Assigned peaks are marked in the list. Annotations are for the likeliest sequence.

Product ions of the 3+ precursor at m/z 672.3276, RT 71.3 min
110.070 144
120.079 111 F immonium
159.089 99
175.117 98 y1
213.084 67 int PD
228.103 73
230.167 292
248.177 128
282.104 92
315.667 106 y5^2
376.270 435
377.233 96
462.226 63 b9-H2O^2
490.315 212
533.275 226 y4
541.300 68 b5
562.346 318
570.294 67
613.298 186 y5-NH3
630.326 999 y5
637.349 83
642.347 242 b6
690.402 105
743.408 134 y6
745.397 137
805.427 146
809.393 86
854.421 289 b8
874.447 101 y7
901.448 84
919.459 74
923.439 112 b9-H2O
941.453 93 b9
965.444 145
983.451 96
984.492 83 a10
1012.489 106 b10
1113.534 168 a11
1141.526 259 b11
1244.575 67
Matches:
1. DLRGVTPDSAEMLPPNFR (prob. 99%)
Modifications: none; Chemical formula: C87H139N25O28S; Precursor mass error: -16.5 ppm; Share of listed intensity explained: 54%; Backbone bonds with an ion: 10 of 17; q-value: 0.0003; Source protein: Liprin-alpha-3 (Ppfia3, P60469); Position in protein: 1138-1155

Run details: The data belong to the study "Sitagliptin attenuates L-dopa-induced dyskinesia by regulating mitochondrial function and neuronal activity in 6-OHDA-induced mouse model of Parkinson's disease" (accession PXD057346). Biological source: Mus musculus. Conditions of this sample: run type: fraction series; material: striatum; mixed conditions: vehicle + L-dopa and sitagliptin + L-dopa; fraction: fraction 09. The proteins were cleaved with trypsin. The spectra come from Orbitrap Exploris 240, and fragmentation was by HCD.